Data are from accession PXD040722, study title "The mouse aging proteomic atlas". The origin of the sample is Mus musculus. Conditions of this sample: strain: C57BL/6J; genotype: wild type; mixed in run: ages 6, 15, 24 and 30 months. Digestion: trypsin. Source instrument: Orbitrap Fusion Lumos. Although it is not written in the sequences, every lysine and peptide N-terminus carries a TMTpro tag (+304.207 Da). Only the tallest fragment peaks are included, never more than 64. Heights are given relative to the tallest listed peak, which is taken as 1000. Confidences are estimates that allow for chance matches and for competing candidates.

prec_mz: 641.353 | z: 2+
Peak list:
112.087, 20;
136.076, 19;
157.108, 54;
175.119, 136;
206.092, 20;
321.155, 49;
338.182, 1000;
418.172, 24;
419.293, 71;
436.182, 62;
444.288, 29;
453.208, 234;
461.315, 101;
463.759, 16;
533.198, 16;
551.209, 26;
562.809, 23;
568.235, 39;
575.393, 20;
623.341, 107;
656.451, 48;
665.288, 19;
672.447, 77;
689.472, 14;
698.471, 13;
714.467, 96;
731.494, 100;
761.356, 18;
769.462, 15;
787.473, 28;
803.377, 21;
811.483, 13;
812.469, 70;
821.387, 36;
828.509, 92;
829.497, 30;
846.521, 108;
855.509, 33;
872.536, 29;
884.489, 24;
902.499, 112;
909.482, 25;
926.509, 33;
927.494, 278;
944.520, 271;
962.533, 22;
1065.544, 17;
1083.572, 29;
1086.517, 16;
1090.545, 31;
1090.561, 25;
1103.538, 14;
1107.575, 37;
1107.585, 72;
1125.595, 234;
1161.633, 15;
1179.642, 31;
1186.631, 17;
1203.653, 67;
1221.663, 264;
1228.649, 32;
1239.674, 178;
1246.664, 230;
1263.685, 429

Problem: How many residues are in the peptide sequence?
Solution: 7 amino acid residues.

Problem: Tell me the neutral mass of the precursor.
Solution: (m/z − 1.00728) × 2 = 1280.691 Da.

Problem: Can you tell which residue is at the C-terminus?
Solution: Arginine (R)

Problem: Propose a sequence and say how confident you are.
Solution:
  RPRDDYR: high

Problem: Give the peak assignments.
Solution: 112.087 [Imm-R-NH3], 136.076 [Imm-Y], 157.108 [y1-H2O+], 175.119 [y1+], 321.155 [y2-NH3+], 338.182 [y2+], 436.182 [y3-NH3+], 453.208 [y3+], 461.315 [b1+], 463.759 [b5-H2O++], 551.209 [y4-NH3+], 568.235 [y4+], 714.467 [b3+], 803.377 [y6-H2O+], 811.483 [b4-H2O+], 812.469 [b4-NH3+], 821.387 [y6+], 829.497 [b4+], 926.509 [b5-H2O+], 927.494 [b5-NH3+], 944.520 [b5+], 1090.561 [b6-NH3+], 1107.585 [b6+]

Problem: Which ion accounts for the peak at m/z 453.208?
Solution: Ion y3+ is the peak at m/z 453.208: the last 3 residues (DYR), charge 1+.

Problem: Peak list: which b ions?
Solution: b1, b3, b4, b5 and b6.

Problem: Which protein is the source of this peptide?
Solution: Serine/arginine-rich splicing factor 3 (Srsf3, P84104), residues 99 to 105.

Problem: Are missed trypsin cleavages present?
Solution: Number missed: 1, directly after R3.